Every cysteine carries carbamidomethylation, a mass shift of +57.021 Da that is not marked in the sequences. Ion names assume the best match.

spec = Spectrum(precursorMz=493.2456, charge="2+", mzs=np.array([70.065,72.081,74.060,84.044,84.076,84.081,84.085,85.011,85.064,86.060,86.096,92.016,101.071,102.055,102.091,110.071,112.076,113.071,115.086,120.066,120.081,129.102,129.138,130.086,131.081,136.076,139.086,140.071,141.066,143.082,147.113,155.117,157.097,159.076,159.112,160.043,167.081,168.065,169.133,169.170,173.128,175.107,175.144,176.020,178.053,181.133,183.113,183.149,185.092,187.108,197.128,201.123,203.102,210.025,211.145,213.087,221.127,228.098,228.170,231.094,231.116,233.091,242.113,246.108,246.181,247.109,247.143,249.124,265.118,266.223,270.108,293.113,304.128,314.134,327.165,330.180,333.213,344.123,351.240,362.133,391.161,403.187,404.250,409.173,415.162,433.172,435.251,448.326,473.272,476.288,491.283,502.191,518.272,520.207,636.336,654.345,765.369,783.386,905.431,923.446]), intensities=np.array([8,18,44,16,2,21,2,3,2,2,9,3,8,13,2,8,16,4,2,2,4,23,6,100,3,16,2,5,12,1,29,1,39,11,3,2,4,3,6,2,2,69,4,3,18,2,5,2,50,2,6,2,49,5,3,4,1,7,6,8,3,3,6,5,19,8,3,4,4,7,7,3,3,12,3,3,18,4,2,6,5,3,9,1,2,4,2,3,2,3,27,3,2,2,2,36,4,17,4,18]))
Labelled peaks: 72.081 = imm. V, 74.060 = a1, 84.044 = imm. E-H2O, 84.081 = imm. K-NH3, 102.055 = imm. E, 129.102 = y1-H2O, 130.086 = y1-NH3, 131.081 = int. SA-CO, 136.076 = imm. Y, 141.066 = int. SA-H2O, 147.113 = y1, 159.076 = int. SA, 159.112 = int. SV-CO, 175.107 = a2, 185.092 = b2-H2O, 187.108 = int. SV, 203.102 = b2, 228.098 = int. SAS-H2O, 228.170 = y2-H2O, 246.108 = int. SAS, 246.181 = y2, 265.118 = int. EY-CO, 293.113 = int. EY, 314.134 = b3-H2O, 333.213 = y3, 404.250 = y4, 409.173 = int. YSAS, 473.272 = y5-H2O, 491.283 = y5, 636.336 = y6-H2O, 654.345 = y6, 783.386 = y7
Best hit: TTEYSASVK, 0.99
Chemical formula: C42H68N10O17
Monoisotopic mass: 984.4764 Da
Mass error: +0.3 ppm
Matched intensity: 67%
Backbone bonds with an ion: 7 of 8
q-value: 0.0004
Precursor neutral mass: 984.477 Da
Termini: one end was not made by the enzyme
Stretches of unproven order: none

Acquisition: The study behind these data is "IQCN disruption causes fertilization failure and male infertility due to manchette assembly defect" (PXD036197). This one is from Mus musculus. The study examines how loss of the IQ-motif protein IQCN causes sperm head defects and fertilization failure. Calmodulin was immunoprecipitated from testes of wild-type and Iqcn knockout mice (two per group) and co-precipitated proteins were quantified label-free by LC-MS to find calmodulin-binding proteins altered by IQCN loss. Conditions of this sample: strain: C57BL/6J; material: testis; time: 8 weeks of age; extract: calmodulin immunoprecipitation eluate. Digest: trypsin. Instrument of acquisition: Q Exactive HF. The peak lists were processed by MaxQuant, which moves fragments of known charge to their 1+ m/z.